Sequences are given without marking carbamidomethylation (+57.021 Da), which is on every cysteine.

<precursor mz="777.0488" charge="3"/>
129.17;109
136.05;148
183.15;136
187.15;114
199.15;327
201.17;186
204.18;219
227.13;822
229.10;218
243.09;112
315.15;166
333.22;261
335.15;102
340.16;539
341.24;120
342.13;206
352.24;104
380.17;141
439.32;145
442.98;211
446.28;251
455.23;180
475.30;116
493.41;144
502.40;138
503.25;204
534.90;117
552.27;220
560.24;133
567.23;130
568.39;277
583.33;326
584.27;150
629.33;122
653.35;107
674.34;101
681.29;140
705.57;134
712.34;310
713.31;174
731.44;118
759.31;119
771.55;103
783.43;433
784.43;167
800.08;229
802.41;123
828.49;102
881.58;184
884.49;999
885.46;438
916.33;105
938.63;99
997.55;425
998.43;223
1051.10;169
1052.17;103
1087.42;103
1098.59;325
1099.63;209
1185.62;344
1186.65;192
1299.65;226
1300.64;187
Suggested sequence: LDPELYGNQNSTITAEHIEGK, 99%
Molecular formula: C100H157N27O37
Theoretical neutral mass: 2328.1234 Da
Precursor error: +0.5 ppm
Share of listed intensity explained: 61%
Bond coverage: 16 of 20
Order not shown by the fragments: L1-D2, P3-E4, N8-Q9, G20-K21
Peaks accounted for:
imm(Y): 136.05
y2-NH3: 187.15
a2: 201.17
y2: 204.18
b2: 229.10
y3-H2O: 315.15
y3: 333.22
y8 2+: 442.98
y4: 446.28
b4: 455.23
b5: 568.39
y5: 583.33
y5 13C: 584.27
y13-H2O 2+: 705.57
y6: 712.34
y6 13C: 713.31
b6: 731.44
y14 2+: 771.55
y7: 783.43
y7 13C: 784.43
y15 2+: 800.08
y16 2+: 881.58
y8: 884.49
y8 13C: 885.46
y9: 997.55
y9 13C: 998.43
y19 2+: 1051.10
y10: 1098.59
y10 13C: 1099.63
y11: 1185.62
y11 13C: 1186.65
y12: 1299.65
y12 13C: 1300.64

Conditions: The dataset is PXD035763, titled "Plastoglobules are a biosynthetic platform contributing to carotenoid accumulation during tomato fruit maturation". The biological source of the sample is Solanum lycopersicum. Cleaved with trypsin. MS used: Orbitrap Exploris 480. Low-resolution MS/MS; allow 0.5 m/z on fragment masses.